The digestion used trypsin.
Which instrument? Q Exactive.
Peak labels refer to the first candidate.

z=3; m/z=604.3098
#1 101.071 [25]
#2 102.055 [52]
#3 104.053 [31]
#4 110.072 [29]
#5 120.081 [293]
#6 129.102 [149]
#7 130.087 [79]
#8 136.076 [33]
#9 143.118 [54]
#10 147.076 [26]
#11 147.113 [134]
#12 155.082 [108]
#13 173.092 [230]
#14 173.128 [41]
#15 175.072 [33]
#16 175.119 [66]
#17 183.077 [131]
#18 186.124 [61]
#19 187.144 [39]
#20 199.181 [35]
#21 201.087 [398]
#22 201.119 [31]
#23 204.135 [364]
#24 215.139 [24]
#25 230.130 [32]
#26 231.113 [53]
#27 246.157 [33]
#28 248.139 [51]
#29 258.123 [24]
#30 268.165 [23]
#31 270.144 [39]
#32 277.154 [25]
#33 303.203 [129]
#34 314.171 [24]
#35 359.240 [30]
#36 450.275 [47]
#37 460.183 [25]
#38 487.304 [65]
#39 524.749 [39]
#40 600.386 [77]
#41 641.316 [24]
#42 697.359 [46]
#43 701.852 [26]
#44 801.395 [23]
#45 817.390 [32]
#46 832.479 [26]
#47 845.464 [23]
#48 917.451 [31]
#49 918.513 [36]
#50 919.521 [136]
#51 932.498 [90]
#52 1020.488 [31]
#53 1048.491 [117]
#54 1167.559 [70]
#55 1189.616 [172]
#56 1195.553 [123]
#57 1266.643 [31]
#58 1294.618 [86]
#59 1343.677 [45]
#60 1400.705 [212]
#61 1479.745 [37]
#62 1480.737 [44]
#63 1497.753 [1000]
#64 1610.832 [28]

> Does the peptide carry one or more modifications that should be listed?
No reportable modification.

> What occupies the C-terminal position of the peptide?
It is lysine (K).

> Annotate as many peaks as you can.
y1 147.113
y2 204.135
y3 303.203
y4 450.275
y7 801.395
y12 1343.677
y13 1400.705
y14 1497.753
y15 1610.832
b2 201.087
b3 314.171
y1-H2O 129.102
y1-NH3 130.087
y2-H2O 186.124
y14-H2O 1479.745
y14-NH3 1480.737
b2-H2O 183.077
a1 102.055
a2 173.092
internal PG 155.082
internal TI-CO 187.144
internal TI 215.139
internal LPG 268.165
Imm-M 104.053
Imm-F 120.081
Imm-Y 136.076

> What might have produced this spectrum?
EALPGTIRGDYGMFVGK
Reliability: secure